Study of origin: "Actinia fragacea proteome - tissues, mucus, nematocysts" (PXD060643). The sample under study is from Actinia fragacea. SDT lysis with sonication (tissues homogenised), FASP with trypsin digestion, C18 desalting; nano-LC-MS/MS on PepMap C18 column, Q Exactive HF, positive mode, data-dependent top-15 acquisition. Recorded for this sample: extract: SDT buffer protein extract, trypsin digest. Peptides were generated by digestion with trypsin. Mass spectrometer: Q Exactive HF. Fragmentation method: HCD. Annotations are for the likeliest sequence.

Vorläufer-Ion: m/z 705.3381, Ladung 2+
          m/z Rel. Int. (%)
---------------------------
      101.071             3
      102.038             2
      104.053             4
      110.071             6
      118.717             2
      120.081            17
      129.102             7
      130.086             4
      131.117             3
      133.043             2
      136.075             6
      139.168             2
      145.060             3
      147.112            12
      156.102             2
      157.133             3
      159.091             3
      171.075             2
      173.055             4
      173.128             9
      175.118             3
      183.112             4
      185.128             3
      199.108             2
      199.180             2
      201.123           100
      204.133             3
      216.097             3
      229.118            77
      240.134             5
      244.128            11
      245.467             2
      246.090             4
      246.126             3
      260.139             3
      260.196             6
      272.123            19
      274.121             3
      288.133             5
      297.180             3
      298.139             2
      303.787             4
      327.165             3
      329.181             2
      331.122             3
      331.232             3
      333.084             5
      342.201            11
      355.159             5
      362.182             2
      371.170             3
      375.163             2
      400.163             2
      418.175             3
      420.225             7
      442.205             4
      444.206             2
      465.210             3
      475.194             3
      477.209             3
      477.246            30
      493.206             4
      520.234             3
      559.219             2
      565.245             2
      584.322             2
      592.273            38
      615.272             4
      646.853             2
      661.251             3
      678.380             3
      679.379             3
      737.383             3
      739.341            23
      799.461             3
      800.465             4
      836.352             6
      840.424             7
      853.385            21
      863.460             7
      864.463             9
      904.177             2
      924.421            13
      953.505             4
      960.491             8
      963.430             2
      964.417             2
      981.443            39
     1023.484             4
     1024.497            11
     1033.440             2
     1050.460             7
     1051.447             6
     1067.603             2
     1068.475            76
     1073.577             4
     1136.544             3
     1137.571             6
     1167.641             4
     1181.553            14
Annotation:
120.081	Imm-F
129.102	y1-H2O
130.086	y1-NH3
133.043	Imm-C(cam)
145.060	int. SG
147.112	y1
173.055	int. N(+0.98)G
201.123	a2
216.097	int. SGA
229.118	b2
246.126	int. C(+57.02)L-CO
260.196	y2
274.121	int. C(+57.02)L
329.181	int. ISGA
333.084	int. N(+0.98)GC(+57.02)
342.201	b3
420.225	y3
477.246	y4
592.273	y5
739.341	y6
836.352	y7-NH3
853.385	y7
924.421	y8
964.417	y9-NH3
981.443	y9
1050.460	y10-H2O
1051.447	y10-NH3
1068.475	y10
1181.553	y11
Candidates, best first:
* DIISGANFN(+0.98)GC(+57.02)LK [99%]
Formula: C60H96N16O21S; Mass error: -2.8 ppm; Share of listed intensity explained: 66%; Backbone bonds with an ion: 11 of 12; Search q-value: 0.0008; Order not fixed by the main ion series: D1-I2